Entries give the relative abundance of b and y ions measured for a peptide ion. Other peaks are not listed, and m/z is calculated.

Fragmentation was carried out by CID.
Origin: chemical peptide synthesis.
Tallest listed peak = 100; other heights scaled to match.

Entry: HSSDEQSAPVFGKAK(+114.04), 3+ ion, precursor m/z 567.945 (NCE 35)
261.156: 1.0 "y1" / 332.193: 4.0 "y2" / 342.633: 2.0 "b6++" /
386.149: 5.0 "b7++" / 421.667: 4.0 "b8++" / 430.753: 100.0 "y7++" /
460.288: 2.0 "y3" / 466.272: 5.0 "y8++" / 470.194: 6.0 "b9++" /
517.309: 20.0 "y4" / 519.728: 6.0 "b10++" / 556.200: 3.0 "b5" /
593.262: 5.0 "b11++" / 664.378: 25.0 "y5" / 684.258: 3.0 "b6" /
721.339: 3.0 "b14++" / 763.446: 4.0 "y6" / 771.290: 4.0 "b7" /
842.328: 42.0 "b8" / 860.499: 34.0 "y7" / 1038.449: 3.0 "b10"

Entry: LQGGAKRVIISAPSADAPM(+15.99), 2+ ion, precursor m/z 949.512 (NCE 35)
334.143: 11.0 "y3" / 520.207: 1.0 "y5" / 555.325: 3.0 "b6" /
597.870: 2.0 "b12++" / 646.396: 2.0 "b13++" / 689.912: 4.0 "b14++" /
704.292: 52.0 "y7" / 711.426: 7.0 "b7" / 725.430: 5.0 "b15++" /
736.401: 3.0 "y14++" / 771.919: 2.0 "y15++" / 775.329: 11.0 "y8" /
782.944: 100.0 "b16++" / 800.430: 3.0 "y16++" / 810.494: 10.0 "b8" /
818.462: 54.0 "b17++" / 828.941: 5.0 "y17++" / 862.361: 22.0 "y9" /
866.989: 8.0 "b18++" / 892.970: 1.0 "y18++" / 923.578: 29.0 "b9" /
975.445: 7.0 "y10" / 1036.663: 61.0 "b10" / 1088.529: 2.0 "y11" /
1123.695: 11.0 "b11" / 1194.732: 83.0 "b12" / 1291.784: 2.0 "b13" /
1343.699: 4.0 "y13" / 1378.817: 4.0 "b14" / 1449.854: 6.0 "b15" /
1564.881: 33.0 "b16" / 1635.918: 39.0 "b17"

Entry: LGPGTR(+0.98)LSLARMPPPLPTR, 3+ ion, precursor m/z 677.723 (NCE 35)
340.708: 15.4 "y6++" / 389.235: 76.9 "y7++" / 532.805: 23.1 "y9++" /
562.333: 46.2 "b11++" / 568.324: 38.5 "y10++" / 583.320: 23.1 "b6" /
624.866: 30.8 "y11++" / 627.853: 92.3 "b12++" / 668.382: 100.0 "y12++" /
724.906: 100.0 "b14++" / 777.462: 92.3 "y7" / 803.466: 23.1 "y14++" /
853.990: 23.1 "y15++" / 882.501: 38.5 "y16++" / 908.502: 38.5 "y8" /
931.027: 53.8 "y17++" / 959.538: 23.1 "y18++" / 967.557: 7.7 "b10" /
1254.699: 23.1 "b12"

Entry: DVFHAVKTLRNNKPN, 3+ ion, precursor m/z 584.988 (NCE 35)
215.103: 6.0 "b2" / 230.114: 19.0 "y2" / 285.637: 11.0 "b5++" /
358.208: 3.0 "y3" / 362.171: 2.0 "b3" / 371.701: 1.0 "y6++" /
399.219: 1.0 "b7++" / 428.243: 4.0 "y7++" / 449.743: 3.0 "b8++" /
472.251: 7.0 "y4" / 478.767: 12.0 "y8++" / 499.230: 15.0 "b4" /
542.815: 14.0 "y9++" / 570.267: 18.0 "b5" / 592.349: 17.0 "y10++" /
627.867: 53.0 "y11++" / 641.357: 6.0 "b11++" / 669.336: 10.0 "b6" /
696.397: 67.0 "y12++" / 698.378: 10.0 "b12++" / 742.395: 2.0 "y6" /
762.426: 100.0 "b13++" / 769.931: 64.0 "y13++" / 797.430: 4.0 "b7" /
810.952: 8.0 "b14++" / 819.465: 4.0 "y14++" / 855.480: 7.0 "y7" /
898.478: 1.0 "b8" / 956.527: 5.0 "y8" / 1084.622: 1.0 "y9"

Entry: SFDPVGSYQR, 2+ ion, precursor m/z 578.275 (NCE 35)
175.119: 3.0 "y1" / 235.108: 17.0 "b2" / 303.178: 3.0 "y2" /
350.135: 40.0 "b3" / 355.185: 2.0 "y6++" / 403.711: 49.0 "y7++" /
447.187: 4.0 "b4" / 461.225: 61.0 "y8++" / 466.241: 9.0 "y3" /
534.759: 4.0 "y9++" / 546.256: 22.0 "b5" / 553.273: 10.0 "y4" /
603.277: 5.0 "b6" / 610.294: 37.0 "y5" / 690.309: 6.0 "b7" /
709.363: 7.0 "y6" / 806.416: 100.0 "y7" / 853.373: 3.0 "b8" /
921.442: 46.0 "y8" / 981.431: 5.0 "b9"

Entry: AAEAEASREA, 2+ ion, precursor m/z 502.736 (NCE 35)
343.161: 1.0 "b4" / 375.199: 14.0 "y3" / 393.691: 1.0 "b8++" /
431.699: 34.0 "y8++" / 458.212: 100.0 "b9++" / 462.231: 4.0 "y4" /
467.217: 8.0 "y9++" / 472.204: 5.0 "b5" / 533.268: 4.0 "y5" /
543.241: 2.0 "b6" / 630.273: 6.0 "b7" / 662.310: 3.0 "y6" /
733.348: 2.0 "y7" / 786.374: 5.0 "b8" / 862.390: 21.0 "y8"